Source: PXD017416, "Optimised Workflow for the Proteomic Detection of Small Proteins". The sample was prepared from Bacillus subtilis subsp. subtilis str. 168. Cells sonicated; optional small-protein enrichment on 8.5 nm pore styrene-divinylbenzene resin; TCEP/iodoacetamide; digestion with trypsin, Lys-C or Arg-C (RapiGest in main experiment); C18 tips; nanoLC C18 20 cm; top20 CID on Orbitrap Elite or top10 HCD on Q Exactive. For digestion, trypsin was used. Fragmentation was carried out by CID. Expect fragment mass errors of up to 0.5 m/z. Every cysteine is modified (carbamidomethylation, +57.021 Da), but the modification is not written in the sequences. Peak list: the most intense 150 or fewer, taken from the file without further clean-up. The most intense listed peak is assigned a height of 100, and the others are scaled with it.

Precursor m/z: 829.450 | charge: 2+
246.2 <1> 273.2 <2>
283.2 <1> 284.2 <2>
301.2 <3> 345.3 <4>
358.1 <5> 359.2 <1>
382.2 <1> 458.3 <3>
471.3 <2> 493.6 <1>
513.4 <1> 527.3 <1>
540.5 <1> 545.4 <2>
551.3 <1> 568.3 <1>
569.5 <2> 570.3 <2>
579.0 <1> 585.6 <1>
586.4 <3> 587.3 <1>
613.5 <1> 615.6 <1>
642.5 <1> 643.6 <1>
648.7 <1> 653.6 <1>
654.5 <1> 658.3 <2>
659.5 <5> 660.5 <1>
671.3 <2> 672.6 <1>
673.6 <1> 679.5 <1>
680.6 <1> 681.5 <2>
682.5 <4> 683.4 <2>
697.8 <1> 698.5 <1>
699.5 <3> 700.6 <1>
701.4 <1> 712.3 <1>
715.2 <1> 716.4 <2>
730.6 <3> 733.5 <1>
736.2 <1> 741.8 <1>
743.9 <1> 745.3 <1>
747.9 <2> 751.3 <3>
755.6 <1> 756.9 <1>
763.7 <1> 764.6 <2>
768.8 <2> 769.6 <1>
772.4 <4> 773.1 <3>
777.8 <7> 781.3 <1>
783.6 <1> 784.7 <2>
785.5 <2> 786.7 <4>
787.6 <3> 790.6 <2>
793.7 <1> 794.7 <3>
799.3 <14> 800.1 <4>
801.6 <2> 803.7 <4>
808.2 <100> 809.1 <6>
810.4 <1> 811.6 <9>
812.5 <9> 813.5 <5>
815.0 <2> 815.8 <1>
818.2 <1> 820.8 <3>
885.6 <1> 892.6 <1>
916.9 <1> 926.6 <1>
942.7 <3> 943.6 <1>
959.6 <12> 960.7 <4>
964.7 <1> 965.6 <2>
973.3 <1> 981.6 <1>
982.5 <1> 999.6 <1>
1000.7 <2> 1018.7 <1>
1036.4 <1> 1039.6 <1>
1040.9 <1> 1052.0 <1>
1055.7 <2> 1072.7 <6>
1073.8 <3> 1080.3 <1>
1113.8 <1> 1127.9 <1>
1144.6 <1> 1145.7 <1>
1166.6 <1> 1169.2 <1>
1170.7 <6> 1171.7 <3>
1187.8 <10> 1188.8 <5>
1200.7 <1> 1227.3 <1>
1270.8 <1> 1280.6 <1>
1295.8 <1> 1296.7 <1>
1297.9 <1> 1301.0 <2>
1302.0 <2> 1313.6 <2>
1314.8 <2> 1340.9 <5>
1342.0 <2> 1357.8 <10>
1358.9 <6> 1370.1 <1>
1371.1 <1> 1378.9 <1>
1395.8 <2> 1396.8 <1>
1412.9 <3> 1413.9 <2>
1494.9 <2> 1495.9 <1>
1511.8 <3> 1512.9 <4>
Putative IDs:
* NWGLDIEK[+43.0058]NSIVVK (90%)
Chemical formula: C74H120N20O23
Calculated mass: 1656.8835 Da
Intensity explained: 32%
Bond coverage: 11 of 13
From protein: Ferredoxin--NADP reductase 2 (yumC, O05268)
Protein positions: 257-270
Measured neutral mass: 1656.885 Da
Fragment ions:
959.6,y8
1187.8,y10
1357.8,y12
811.6,b7-NH3
1358.9,y12 M+1
1072.7,y9
1170.7,y10-NH3
659.5,y6
1340.9,y12-NH3
1188.8,y10 M+1
358.1,b3
682.5,b6-NH3
772.4,y13++
345.3,y3
1512.9,b13 M+1
960.7,y8 M+1
301.2,b2
1073.8,y9 M+1
1511.8,b13
1412.9,b12
586.4,b5
699.5,b6
458.3,y4
1171.7,y10-NH3 M+1
273.2,a2
1395.8,b12-NH3
683.4,b6-NH3 M+1
1413.9,b12 M+1
1342.0,y12-NH3 M+1
1396.8,b12-NH3 M+1
660.5,y6 M+1
700.6,b6 M+1
587.3,b5 M+1
359.2,b3 M+1